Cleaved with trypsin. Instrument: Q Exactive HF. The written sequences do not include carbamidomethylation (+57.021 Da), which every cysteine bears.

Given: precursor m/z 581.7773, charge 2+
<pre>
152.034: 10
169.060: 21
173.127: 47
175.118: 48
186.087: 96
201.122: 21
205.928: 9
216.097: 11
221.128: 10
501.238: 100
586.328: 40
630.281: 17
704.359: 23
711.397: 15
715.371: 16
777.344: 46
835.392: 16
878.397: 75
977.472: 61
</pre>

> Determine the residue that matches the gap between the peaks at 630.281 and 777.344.
Measured gap 147.063 versus residue mass 147.068: a match to phenylalanine (F).

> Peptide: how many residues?
Peptide length = 10 residues.

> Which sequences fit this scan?
GQVTFEPNDR (firm)

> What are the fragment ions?
b(2)-NH3 at 169.06, internal VT-CO at 173.13, y(1) at 175.12, b(2) at 186.09, internal VT at 201.12, y(4) at 501.24, y(5) at 630.28, y(6) at 777.34, y(7) at 878.40, y(8) at 977.47